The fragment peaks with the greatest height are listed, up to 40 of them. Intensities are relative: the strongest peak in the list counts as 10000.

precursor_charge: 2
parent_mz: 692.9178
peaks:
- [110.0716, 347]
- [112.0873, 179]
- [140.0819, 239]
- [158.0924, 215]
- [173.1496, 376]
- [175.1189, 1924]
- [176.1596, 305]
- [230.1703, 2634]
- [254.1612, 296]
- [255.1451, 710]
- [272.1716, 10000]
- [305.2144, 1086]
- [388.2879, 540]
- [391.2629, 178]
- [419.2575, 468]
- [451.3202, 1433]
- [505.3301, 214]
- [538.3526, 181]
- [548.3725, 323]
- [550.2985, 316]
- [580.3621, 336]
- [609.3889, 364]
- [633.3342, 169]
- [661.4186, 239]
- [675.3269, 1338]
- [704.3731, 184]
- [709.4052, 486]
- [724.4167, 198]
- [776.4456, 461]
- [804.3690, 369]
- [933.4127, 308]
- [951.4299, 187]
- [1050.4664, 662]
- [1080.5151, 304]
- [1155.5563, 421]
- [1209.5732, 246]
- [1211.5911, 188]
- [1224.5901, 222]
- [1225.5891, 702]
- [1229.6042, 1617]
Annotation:
ion	m/z
y1	451.32
y2	538.35
y3	609.39
y4	724.42
b3	661.42
b4	776.45
tag ion	305.21
Sequences that fit: {"K[TMTpro]LDDASK[TMTpro]": "60%"}
Measured neutral mass: 1383.821 Da

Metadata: Sampled organism(s): Homo sapiens. Sample conditions: strain: HepaRG. Digested with trypsin.